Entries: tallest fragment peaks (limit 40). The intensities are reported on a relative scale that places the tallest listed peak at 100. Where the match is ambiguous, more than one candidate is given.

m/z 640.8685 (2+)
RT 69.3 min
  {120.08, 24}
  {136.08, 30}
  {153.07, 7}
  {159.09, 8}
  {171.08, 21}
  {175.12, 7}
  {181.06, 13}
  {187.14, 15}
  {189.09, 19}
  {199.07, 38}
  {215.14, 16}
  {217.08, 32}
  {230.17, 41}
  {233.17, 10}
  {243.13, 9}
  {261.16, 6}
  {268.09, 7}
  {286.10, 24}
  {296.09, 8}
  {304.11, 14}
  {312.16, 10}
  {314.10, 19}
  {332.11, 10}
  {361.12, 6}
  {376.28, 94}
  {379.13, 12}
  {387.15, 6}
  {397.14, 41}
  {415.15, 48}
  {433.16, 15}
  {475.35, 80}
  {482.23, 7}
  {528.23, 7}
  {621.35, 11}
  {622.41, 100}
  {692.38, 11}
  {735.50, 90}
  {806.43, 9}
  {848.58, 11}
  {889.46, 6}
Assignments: 376.28 (y1 +K[+229.1629]), 475.35 (y2 +V), 622.41 (y3 +F), 735.50 (y4 +L), 848.58 (y5 +I), 217.08 (b2 +ES), 332.11 (b3 +D), 433.16 (b4 +T), 199.07 (b2-H2O), 314.10 (b3-H2O), 415.15 (b4-H2O), 528.23 (b5-H2O), 189.09 (a2), 304.11 (a3), 187.14 (int. TI-CO), 215.14 (int. TI), 233.17 (int. LF-CO), 261.16 (int. LF), 120.08 (F immonium), 230.17 (whole tag)
Peptide call: ESDTILFVK[+229.1629], 99%
Modified residues: a TMT 6/10/11-plex tag on K9
Monoisotopic mass: 1279.7227 Da
Explained intensity: 73%
Bonds covered: 7 of 8
From protein: Nuclear pore membrane glycoprotein 210 (Gp210, A1Z6H7)
Location: 1531-1539
Taxon: Drosophila melanogaster
Residues the ladder does not order: E1-S2

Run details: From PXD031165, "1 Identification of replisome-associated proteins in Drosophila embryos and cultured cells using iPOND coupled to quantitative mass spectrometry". The sample was sourced from Drosophila melanogaster. The sample: extract: iPOND streptavidin pull-down of EdU-labelled nascent chromatin; multiplexed conditions: EdU pulse and thymidine chase replicates. Enzymatic digestion was performed using trypsin. Fragmentation by HCD.